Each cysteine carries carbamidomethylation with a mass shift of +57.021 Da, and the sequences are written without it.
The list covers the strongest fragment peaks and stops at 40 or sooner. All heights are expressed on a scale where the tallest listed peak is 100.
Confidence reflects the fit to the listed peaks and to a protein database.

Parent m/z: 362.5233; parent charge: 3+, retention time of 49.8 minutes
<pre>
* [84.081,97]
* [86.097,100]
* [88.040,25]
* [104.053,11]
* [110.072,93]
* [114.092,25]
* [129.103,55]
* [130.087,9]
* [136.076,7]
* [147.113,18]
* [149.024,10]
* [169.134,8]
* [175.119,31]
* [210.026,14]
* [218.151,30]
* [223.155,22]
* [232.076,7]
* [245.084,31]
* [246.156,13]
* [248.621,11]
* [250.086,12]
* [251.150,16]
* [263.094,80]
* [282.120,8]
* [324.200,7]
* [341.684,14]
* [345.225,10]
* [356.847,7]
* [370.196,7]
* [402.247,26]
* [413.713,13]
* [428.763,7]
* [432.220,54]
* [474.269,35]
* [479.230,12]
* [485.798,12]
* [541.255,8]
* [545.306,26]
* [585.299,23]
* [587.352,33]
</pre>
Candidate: KMSGHLGAER, probability 99%
PTMs: none; Calculated mass: 1084.5448 Da; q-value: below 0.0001; Protein: Large ribosomal subunit protein uL3 (rplC, Q9HWD5); Neutral mass: 1084.548 Da; Stretches of unproven order: G7-E9
Fragment annotation: 84.081 (immonium K-NH3), 86.097 (immonium L/I), 104.053 (immonium M), 110.072 (immonium H), 175.119 (y1), 282.120 (int SGH), 341.684 (y6++), 356.847 (precursor-NH3+++), 370.196 (y7++), 413.713 (y8++), 432.220 (y4), 479.230 (y9++), 541.255 (b5), 545.306 (y5)

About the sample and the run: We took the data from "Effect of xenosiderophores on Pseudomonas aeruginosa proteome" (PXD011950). The biological source of the sample is Pseudomonas aeruginosa PAO1. Sample conditions: strain: PAO1; material: cell lysate; medium: iron-starvation medium. The sample was digested using trypsin. Instrument of acquisition: Q Exactive.